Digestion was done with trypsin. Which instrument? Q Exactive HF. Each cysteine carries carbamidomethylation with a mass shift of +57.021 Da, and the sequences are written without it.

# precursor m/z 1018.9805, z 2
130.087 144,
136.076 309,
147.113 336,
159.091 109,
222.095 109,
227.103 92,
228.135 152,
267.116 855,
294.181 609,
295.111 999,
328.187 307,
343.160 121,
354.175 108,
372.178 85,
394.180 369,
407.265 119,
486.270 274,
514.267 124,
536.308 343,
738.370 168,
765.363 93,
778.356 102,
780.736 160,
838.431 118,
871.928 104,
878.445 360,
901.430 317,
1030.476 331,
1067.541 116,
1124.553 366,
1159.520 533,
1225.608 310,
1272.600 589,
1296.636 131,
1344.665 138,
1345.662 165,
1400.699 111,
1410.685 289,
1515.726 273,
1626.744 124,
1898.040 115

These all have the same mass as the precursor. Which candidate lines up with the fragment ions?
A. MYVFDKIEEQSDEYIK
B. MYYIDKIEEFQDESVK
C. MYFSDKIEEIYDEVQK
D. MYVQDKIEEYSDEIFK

Option D: MYVQDKIEEYSDEIFK. Ion types: b and y; matched: 4 for A, 3 for B, 3 for C and 16 for D.

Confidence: 99%
Peak labels: y1-NH3 = 130.087 | immonium Y = 136.076 | y1 = 147.113 | internal VQ = 228.135 | a2 = 267.116 | y2 = 294.181 | b2 = 295.111 | internal VQD = 343.160 | internal IEE = 372.178 | b3 = 394.180 | y3 = 407.265 | y4 = 536.308 | y6 = 738.370 | b6 = 765.363 | y14(2+) = 871.928 | b7 = 878.445 | y7 = 901.430 | y8 = 1030.476 | y9 = 1159.520 | y10 = 1272.600 | y11 = 1400.699 | y12 = 1515.726 | y13-NH3 = 1626.744